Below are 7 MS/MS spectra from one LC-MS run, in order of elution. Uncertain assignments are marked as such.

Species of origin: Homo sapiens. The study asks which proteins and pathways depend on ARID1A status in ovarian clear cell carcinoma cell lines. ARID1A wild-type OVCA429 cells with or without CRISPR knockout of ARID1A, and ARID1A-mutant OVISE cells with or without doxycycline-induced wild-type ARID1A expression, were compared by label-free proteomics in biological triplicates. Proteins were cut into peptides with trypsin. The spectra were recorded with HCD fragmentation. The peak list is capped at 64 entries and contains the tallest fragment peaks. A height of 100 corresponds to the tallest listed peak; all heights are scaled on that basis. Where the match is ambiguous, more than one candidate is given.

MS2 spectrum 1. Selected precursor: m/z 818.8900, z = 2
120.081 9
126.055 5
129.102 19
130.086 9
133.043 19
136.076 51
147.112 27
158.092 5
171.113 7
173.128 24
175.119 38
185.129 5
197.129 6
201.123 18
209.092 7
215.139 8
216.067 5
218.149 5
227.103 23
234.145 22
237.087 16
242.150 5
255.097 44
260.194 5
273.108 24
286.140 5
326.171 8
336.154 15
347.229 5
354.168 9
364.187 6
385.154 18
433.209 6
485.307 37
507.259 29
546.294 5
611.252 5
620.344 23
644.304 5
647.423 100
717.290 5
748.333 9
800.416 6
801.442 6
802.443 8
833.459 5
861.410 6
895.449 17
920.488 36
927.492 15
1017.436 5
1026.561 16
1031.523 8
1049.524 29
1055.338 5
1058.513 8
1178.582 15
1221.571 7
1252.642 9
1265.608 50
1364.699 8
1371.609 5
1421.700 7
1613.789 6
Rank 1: [Acetyl]-ETVSEESNVLC[Carbamidomethyl]LSK (confidence 0.99)
Matched peaks: 129.10 = y1-18; 130.09 = y1-17; 133.04 = imm(C(cam)); 147.11 = y1; 234.15 = y2; 255.10 = b2-18; 273.11 = b2; 347.23 = y3; 354.17 = b3-18; 507.26 = y4; 620.34 = y5; 717.29 = b6; 833.46 = y7; 920.49 = y8; 1017.44 = b9; 1031.52 = y9-18; 1049.52 = y9; 1178.58 = y10; 1265.61 = y11

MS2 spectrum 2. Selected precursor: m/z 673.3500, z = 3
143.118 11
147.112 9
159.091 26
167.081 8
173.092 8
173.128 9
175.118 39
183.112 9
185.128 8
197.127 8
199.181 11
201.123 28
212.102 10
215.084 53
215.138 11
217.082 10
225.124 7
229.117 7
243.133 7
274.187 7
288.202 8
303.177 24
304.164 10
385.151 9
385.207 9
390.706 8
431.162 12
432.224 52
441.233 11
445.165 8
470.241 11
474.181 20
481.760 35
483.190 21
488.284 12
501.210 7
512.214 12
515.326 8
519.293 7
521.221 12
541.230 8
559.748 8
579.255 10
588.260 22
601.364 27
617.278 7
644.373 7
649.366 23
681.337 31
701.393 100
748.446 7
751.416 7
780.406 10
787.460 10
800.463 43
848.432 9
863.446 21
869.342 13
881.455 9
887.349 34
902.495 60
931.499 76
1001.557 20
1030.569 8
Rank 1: [Carbamyl]-MM[Oxidation]AIAPNVTVMVGELVGAR (confidence 0.50) / [Carbamyl]-M[Oxidation]MAIAPNVTVMVGELVGAR (confidence 0.40)
The doubt is over which residue is modified.
Matched peaks for the first candidate: 175.12 = y1; 303.18 = y3; 515.33 = y5; 644.37 = y6; 701.39 = y7; 800.46 = y8; 931.50 = y9; 1030.57 = y10

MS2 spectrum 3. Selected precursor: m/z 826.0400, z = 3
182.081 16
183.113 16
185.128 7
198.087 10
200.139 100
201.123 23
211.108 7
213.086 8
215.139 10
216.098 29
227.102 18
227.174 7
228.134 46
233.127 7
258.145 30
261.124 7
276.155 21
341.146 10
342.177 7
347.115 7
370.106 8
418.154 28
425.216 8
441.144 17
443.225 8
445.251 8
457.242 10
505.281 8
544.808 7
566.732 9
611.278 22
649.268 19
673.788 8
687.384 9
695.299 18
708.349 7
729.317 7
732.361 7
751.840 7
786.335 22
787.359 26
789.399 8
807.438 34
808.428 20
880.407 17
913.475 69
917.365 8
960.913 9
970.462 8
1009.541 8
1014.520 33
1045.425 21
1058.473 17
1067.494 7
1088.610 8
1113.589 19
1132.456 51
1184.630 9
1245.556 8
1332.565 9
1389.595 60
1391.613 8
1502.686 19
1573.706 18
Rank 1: NLNTLC[Carbamidomethyl]WAIGSISGAMHEEDEK picked at isotope +1 (confidence 0.90)
Matched peaks: 183.11 = internal-SI-18; 185.13 = internal-AI; 198.09 = internal-NT-18; 200.14 = a2; 201.12 = internal-SI; 211.11 = b2-17; 215.14 = internal-TL; 216.10 = internal-NT; 228.13 = b2; 258.15 = y2-18; 276.16 = y2; 342.18 = b3; 347.12 = internal-C[Carbamidomethyl]W; 418.15 = internal-C[Carbamidomethyl]WA; 425.22 = b4-18; 443.23 = b4; 566.73 = y10(2+); 649.27 = y5; 695.30 = y13(2+); 751.84 = y14(2+); 786.34 = y6; 787.36 = y15(2+); 880.41 = y16(2+); 917.37 = y7; 1045.43 = y9; 1058.47 = y19-18(2+); 1067.49 = y19(2+); 1132.46 = y10; 1245.56 = y11; 1332.57 = y12; 1389.60 = y13; 1502.69 = y14; 1573.71 = y15

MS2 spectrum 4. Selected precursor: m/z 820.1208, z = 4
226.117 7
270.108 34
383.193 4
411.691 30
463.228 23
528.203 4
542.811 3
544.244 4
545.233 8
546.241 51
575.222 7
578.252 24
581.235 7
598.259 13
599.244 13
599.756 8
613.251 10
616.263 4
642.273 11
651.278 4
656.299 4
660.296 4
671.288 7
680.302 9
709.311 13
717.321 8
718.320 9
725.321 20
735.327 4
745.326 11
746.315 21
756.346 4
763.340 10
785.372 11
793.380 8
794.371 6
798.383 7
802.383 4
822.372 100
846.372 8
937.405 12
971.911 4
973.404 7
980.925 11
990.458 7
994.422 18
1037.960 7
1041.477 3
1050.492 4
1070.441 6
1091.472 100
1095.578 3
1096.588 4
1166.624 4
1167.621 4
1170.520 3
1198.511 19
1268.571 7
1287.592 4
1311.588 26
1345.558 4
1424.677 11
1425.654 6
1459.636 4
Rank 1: SNTGGQAFPQC[Carbamidomethyl]VFDHWQILPGDPFDNSSR (confidence 0.90)
Matched peaks: 226.12 = internal-PQ; 270.11 = internal-PGD; 383.19 = internal-LPGD; 411.69 = y7(2+); 463.23 = y4; 528.20 = b6-17; 545.23 = b6; 546.24 = y10(2+); 578.25 = y5; 598.26 = b7-18; 599.24 = b7-17; 616.26 = b7; 725.32 = y6; 745.33 = b8-18; 746.32 = b8-17; 763.34 = b8; 822.37 = y7; 937.41 = y8; 971.91 = b17-18(2+); 980.93 = b17(2+); 994.42 = y9; 1091.47 = y10; 1268.57 = b23-17(2+)

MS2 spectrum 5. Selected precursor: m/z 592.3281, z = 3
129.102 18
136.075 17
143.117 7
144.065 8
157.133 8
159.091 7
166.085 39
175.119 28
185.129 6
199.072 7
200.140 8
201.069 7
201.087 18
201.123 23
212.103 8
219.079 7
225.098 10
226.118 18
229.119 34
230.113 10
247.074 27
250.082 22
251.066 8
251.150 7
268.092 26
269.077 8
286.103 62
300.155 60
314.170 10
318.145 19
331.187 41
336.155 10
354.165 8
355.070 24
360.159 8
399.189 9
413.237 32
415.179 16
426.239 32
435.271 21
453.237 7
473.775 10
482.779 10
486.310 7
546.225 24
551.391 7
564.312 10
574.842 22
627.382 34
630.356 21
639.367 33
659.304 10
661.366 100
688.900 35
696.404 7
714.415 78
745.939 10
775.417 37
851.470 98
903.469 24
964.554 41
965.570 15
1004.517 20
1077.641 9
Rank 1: [Acetyl]-ENIVEAIIHSPELIR (confidence 0.99)
Matched peaks: 144.07 = a1; 157.13 = internal-AI-28; 175.12 = y1; 185.13 = internal-AI; 201.09 = internal-EA; 201.12 = internal-VE-28; 225.10 = internal-HS; 229.12 = internal-VE; 251.15 = internal-IH; 268.09 = b2-18; 269.08 = b2-17; 286.10 = b2; 300.16 = internal-VEA; 314.17 = internal-EAI; 399.19 = b3; 413.24 = internal-IVEA; 426.24 = y7(2+); 435.27 = internal-AIIH; 473.78 = y8-18(2+); 482.78 = y8(2+); 574.84 = y10(2+); 627.38 = y5; 630.36 = y11-18(2+); 639.37 = y11(2+); 688.90 = y12(2+); 696.40 = y6-18; 714.42 = y6; 851.47 = y7; 964.55 = y8; 1077.64 = y9

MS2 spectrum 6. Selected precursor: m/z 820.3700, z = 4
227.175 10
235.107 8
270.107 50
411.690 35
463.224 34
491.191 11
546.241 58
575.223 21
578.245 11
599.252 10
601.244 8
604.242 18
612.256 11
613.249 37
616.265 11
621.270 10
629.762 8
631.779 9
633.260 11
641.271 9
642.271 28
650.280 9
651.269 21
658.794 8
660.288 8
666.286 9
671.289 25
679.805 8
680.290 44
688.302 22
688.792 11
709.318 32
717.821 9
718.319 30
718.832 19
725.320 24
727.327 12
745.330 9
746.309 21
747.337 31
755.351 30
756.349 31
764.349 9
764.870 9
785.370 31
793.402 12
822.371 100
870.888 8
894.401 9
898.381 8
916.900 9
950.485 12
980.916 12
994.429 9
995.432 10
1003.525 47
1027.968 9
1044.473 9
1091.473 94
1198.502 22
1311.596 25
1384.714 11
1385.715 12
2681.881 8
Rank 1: SNTGGQAFPQC[Carbamidomethyl]VFDHWQILPGDPFDNSSR picked at isotope +1 (confidence 0.55) / SNTGGQAFPQC[Carbamidomethyl]VFDHWQ[Deamidated]ILPGDPFDNSSR (confidence 0.20) / SNTGGQAFPQ[Deamidated]C[Carbamidomethyl]VFDHWQILPGDPFDNSSR (confidence 0.10)
Matched peaks for the first candidate: 270.11 = internal-PGD; 411.69 = y7(2+); 463.22 = y4; 546.24 = y10(2+); 578.25 = y5; 616.27 = b7; 725.32 = y6; 745.33 = b8-18; 746.31 = b8-17; 822.37 = y7; 916.90 = b16(2+); 980.92 = b17(2+); 994.43 = y9; 995.43 = y9 isotope; 1091.47 = y10

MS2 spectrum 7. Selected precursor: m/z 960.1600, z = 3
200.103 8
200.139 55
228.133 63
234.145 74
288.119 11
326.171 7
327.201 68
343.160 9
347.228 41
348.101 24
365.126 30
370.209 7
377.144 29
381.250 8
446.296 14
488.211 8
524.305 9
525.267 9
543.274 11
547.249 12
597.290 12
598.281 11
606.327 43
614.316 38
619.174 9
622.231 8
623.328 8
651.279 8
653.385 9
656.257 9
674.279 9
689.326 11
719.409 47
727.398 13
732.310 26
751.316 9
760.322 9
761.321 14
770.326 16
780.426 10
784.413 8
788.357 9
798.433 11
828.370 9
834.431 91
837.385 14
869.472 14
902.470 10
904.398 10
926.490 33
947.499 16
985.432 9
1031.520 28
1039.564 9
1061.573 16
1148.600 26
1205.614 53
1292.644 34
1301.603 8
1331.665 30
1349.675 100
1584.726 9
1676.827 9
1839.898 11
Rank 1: NLVSEAIAAGIFNDLGSGSNIDLC[Carbamidomethyl]VISK picked at isotope +1 (confidence 0.85) / NLVSEAIAAGIFN[Deamidated]DLGSGSNIDLC[Carbamidomethyl]VISK (confidence 0.05)
Either deamidation, or the instrument picked a heavier isotope.
Matched peaks for the first candidate: 200.10 = internal-AAG; 200.14 = a2; 228.13 = b2; 234.15 = y2; 288.12 = internal-SEA; 327.20 = b3; 343.16 = internal-NDL; 347.23 = y3; 377.14 = internal-FND; 446.30 = y4; 525.27 = b5-18; 543.27 = b5; 597.29 = b6-17; 606.33 = y5; 614.32 = b6; 719.41 = y6; 727.40 = b7; 780.43 = b8-18; 798.43 = b8; 834.43 = y7; 869.47 = b9; 926.49 = b10; 1031.52 = y20-18(2+); 1039.56 = b11; 1061.57 = y9; 1148.60 = y10; 1205.61 = y11; 1292.64 = y12; 1331.67 = y13-18; 1349.68 = y13